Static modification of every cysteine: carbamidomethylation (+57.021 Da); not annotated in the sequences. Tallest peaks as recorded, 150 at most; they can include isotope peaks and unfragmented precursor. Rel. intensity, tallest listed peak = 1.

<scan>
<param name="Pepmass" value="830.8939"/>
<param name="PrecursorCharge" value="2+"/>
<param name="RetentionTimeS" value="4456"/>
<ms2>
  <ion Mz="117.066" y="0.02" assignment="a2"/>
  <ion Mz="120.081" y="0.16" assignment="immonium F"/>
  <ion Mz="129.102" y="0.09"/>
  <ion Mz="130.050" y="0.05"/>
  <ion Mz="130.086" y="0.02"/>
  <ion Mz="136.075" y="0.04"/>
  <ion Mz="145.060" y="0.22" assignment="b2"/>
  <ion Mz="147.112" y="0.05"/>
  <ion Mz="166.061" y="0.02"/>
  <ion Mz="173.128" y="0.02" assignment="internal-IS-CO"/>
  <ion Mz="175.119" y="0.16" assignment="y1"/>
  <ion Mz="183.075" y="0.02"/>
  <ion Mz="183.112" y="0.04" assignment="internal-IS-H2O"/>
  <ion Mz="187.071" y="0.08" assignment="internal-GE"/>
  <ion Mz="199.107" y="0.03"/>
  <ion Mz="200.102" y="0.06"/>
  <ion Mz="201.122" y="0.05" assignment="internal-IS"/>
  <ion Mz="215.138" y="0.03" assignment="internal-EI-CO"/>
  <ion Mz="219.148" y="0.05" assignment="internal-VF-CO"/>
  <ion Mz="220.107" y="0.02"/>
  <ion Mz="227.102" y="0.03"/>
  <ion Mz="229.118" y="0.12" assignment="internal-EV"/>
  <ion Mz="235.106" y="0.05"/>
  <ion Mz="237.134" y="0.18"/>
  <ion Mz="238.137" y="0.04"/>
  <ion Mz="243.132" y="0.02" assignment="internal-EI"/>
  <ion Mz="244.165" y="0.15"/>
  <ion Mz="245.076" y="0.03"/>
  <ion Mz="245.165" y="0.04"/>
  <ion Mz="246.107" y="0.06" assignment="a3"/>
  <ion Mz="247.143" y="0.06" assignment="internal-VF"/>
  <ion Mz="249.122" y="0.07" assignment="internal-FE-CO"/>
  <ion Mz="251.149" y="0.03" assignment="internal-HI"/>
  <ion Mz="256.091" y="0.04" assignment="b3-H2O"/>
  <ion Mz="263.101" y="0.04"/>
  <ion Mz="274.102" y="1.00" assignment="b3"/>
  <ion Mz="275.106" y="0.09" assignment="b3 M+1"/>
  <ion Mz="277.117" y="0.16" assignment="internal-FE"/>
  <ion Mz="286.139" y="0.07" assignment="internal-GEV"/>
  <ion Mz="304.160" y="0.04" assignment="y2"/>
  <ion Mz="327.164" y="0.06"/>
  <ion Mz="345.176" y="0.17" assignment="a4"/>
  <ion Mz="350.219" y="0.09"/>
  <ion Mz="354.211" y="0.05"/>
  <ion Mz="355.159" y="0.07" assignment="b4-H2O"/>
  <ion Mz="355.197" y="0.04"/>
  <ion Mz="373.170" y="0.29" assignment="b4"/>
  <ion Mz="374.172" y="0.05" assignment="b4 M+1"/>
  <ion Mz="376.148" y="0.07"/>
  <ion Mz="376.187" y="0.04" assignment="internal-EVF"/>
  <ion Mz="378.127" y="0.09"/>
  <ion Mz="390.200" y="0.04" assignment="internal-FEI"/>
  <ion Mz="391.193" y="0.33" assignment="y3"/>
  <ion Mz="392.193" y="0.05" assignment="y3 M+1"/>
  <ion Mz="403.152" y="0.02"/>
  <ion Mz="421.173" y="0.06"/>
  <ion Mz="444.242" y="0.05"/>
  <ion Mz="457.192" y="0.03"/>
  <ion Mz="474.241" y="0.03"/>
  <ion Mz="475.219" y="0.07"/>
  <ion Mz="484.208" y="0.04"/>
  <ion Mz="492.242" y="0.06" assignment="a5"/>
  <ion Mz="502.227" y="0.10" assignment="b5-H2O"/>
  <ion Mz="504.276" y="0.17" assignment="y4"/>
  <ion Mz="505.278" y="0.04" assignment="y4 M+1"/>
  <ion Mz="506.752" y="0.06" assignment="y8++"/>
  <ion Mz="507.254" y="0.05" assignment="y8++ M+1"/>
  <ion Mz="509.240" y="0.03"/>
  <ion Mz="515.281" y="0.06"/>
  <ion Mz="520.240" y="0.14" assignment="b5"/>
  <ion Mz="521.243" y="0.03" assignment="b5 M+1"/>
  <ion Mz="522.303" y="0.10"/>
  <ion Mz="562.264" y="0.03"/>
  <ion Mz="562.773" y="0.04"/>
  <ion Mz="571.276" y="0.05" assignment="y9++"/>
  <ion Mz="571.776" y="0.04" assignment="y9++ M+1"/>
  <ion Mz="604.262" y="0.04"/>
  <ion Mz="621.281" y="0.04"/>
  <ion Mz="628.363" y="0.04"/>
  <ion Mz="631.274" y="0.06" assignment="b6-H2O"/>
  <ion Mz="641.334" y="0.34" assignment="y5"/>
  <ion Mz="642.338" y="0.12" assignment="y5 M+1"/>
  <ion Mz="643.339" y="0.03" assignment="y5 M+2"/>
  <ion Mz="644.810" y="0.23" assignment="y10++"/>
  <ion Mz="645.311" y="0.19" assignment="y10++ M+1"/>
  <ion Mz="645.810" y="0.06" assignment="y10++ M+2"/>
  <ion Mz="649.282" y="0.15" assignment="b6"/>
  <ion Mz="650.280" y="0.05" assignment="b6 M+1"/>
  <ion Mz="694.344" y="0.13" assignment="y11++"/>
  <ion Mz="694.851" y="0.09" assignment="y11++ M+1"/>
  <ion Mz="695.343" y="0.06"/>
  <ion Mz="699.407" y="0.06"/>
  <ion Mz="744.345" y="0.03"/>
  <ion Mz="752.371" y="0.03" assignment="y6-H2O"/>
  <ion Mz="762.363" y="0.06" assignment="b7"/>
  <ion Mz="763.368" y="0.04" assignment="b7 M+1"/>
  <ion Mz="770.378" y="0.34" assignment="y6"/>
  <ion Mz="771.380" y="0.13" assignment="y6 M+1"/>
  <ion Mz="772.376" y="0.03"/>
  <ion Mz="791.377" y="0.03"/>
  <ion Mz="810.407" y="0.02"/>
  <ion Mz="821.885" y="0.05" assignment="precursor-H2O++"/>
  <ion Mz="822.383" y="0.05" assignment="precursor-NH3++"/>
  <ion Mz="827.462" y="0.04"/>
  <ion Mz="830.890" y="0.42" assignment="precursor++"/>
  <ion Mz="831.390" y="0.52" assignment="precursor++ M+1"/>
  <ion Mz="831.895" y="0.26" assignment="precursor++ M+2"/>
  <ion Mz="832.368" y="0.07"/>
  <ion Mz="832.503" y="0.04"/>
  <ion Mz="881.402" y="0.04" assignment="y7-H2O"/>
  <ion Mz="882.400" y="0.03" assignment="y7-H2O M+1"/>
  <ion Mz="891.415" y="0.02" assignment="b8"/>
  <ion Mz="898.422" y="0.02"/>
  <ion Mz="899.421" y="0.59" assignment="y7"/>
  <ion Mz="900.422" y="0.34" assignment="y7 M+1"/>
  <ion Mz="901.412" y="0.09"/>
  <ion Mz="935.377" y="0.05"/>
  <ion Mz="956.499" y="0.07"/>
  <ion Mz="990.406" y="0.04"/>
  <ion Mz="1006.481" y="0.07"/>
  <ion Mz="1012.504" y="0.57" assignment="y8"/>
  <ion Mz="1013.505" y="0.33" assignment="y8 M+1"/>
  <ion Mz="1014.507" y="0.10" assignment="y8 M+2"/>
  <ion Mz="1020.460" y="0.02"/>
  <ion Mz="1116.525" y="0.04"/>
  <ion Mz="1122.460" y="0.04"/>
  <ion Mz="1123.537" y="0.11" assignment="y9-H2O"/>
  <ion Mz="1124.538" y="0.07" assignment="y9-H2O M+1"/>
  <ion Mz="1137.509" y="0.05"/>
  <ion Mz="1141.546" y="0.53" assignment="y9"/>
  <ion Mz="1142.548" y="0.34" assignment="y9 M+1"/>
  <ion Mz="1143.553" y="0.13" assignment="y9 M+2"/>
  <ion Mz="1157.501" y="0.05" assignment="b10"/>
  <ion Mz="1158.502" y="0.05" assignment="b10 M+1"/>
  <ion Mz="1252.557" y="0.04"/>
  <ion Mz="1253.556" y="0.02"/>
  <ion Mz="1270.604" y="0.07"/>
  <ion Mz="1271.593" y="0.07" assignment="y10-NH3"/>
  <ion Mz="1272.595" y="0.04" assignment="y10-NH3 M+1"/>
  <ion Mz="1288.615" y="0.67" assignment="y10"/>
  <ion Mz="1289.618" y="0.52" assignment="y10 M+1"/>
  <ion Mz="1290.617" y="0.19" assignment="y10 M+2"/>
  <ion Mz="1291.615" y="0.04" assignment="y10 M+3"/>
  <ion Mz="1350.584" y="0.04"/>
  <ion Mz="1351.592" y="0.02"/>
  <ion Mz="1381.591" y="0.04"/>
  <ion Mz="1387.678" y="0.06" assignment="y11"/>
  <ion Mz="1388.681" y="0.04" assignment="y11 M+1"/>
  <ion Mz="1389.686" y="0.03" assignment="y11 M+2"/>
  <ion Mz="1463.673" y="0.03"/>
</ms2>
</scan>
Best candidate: SGEVFEIEEHISER - near certain, 99%
Chemical formula: C71H109N19O27
Error: -0.5 ppm
Explained intensity: 80%
Protein match: U4/U6 small nuclear ribonucleoprotein Prp4 (PRPF4, O43172)
Position in protein: 69-82
Taxon: Homo sapiens
Residues the ladder does not order: S1-G2

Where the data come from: The biological material was derived from Homo sapiens. Sample conditions: strain: K562; treatment: none (nuclear proteome); extract: nuclear extract, FASP digest; method: label-free, SAX fractionation; fraction: SAX pH 3. Which fragmentation method? HCD.